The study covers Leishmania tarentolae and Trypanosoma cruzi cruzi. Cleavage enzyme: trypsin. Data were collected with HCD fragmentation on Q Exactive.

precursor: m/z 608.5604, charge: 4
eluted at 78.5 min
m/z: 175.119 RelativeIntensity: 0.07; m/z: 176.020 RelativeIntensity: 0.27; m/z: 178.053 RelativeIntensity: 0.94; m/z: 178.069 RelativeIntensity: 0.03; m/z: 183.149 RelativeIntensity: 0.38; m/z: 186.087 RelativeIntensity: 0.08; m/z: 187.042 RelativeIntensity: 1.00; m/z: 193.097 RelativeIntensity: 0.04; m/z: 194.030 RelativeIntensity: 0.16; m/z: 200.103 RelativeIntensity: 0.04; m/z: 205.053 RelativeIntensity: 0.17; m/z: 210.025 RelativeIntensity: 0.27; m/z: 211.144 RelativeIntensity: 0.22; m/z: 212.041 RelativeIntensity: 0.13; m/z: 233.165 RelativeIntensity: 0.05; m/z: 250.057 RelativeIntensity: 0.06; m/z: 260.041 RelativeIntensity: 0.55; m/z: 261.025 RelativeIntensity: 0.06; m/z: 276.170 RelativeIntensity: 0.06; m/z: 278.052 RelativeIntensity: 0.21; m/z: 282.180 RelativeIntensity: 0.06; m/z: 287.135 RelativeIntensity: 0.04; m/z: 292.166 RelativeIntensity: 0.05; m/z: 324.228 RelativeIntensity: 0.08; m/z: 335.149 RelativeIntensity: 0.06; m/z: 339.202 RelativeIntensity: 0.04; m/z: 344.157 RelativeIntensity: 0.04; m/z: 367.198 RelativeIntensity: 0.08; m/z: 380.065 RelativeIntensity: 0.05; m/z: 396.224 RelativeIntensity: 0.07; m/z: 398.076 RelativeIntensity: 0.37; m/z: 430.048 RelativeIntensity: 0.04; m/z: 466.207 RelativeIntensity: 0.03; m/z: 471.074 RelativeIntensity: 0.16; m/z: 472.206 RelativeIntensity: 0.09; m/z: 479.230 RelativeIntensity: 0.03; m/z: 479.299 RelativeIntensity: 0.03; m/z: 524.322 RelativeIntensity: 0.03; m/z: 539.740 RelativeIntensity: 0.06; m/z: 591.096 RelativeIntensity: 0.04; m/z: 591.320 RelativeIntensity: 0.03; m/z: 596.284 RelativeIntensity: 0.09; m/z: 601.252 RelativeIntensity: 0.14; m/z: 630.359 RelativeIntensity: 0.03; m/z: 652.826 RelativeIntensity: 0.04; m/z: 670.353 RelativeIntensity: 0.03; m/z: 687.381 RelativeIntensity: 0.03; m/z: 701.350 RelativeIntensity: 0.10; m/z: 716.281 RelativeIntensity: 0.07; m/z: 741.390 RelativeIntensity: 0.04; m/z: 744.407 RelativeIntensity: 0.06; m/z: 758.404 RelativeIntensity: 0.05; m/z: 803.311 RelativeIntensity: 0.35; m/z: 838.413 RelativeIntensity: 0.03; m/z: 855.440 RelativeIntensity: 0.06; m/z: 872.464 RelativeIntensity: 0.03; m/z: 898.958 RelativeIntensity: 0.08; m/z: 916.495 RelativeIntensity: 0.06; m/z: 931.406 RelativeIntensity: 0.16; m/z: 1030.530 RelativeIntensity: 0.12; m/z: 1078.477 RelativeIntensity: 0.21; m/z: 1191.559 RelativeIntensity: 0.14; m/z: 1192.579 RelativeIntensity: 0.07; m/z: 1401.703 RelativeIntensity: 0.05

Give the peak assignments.
y1 +R at 175.119, y2 +C[+57.0215] at 335.149, y3 +H at 472.206, y4 +E at 601.252, y5 +D at 716.281, y6 +S at 803.311, y7 +K at 931.406, y7^2 at 466.207, y8 +F at 1078.477, y8^2 at 539.740, y9 +L at 1191.559, y9^2 at 596.284, y10^2 +I at 652.826, y11 +P at 1401.703, y11^2 at 701.350, y15^2 at 898.958, b3 +SAQ at 287.135, b4 +G at 344.157, b9 at 916.495, b10 +N at 1030.530, int PIA at 282.180, int PIL at 324.228, int PIAN at 396.224

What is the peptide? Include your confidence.
SAQGYKPIANPILFKSDEHC[+57.0215]R, probability 0.99

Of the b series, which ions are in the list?
b3, b4, b9 and b10.

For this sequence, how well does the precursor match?
The expected m/z is 608.5601, making the error +0.4 ppm.

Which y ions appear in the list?
y1, y2, y3, y4, y5, y6, y7, y8, y9, y10, y11 and y15.

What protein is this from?
Uncharacterized protein (LtaPh_1803300, A0A640KDG8, Leishmania tarentolae), residues 22 to 42.